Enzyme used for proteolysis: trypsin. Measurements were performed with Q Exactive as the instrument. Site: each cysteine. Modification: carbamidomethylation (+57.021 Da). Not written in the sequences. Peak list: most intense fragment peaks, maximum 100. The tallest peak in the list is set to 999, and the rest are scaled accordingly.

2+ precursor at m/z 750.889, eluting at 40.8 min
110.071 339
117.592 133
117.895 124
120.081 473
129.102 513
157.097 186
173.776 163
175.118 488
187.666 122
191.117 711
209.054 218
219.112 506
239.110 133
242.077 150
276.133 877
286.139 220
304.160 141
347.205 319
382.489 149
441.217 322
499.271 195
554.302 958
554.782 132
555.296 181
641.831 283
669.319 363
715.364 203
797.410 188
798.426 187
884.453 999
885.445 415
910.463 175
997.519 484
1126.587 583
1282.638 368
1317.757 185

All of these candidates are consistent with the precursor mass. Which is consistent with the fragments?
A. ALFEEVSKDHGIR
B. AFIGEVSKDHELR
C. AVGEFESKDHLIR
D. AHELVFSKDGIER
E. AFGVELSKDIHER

AFGVELSKDIHER, labeled E. Count the b and y ions that match: 2 for A, 7 for B, 3 for C, 3 for D and 12 for E.

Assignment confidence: 0.99
Peak assignments:
Imm-H: 110.071
Imm-F: 120.081
internal GV-CO: 129.102
internal GV: 157.097
y1: 175.118
a2: 191.117
b2: 219.112
b3: 276.133
internal GVE: 286.139
y2: 304.160
y3: 441.217
y8++: 499.271
y4: 554.302
y9-H2O++: 554.782
y11++: 641.831
y5: 669.319
y12++: 715.364
y7: 884.453
y9: 1126.587